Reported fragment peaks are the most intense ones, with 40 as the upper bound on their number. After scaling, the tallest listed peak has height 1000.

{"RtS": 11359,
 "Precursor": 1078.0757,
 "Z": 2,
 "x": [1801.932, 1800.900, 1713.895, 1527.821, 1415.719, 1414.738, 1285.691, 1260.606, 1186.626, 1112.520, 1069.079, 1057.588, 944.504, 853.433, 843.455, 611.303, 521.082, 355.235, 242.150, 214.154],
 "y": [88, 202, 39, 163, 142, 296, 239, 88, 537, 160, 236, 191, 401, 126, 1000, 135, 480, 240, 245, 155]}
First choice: QLLSGELEVELTPQGTLAEK
ID confidence: very strong
Chemical formula: C94H159N23O34 | Theoretical neutral mass: 2154.1420 Da | Matched intensity: 81% | Bond coverage: 10 of 19 | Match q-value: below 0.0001 | From protein: 3-oxoadipate CoA-transferase (atoA, Q88I79) | Residues: 90-109 | Taxon: Pseudomonas putida | Measured neutral mass: 2154.137 Da | Order not shown by the fragments: Q1-L2, G5-E6, P13-K20
Peak annotations:
* 214.154 = a(2)
* 242.150 = b(2)
* 355.235 = b(3)
* 611.303 = b(6)-NH3
* 843.455 = y(8)
* 853.433 = b(8)-NH3
* 944.504 = y(9)
* 1057.588 = y(10)
* 1069.079 = p-H2O++
* 1186.626 = y(11)
* 1285.691 = y(12)
* 1414.738 = y(13)
* 1527.821 = y(14)
* 1713.895 = y(16)
* 1800.900 = y(17)

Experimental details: Source species: Pseudomonas putida KT2440. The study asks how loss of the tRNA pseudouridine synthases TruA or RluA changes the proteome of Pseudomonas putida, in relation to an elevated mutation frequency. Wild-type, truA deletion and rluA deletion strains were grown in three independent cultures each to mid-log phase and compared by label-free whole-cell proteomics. The sample was digested using trypsin. The peptides were measured on LTQ Orbitrap XL.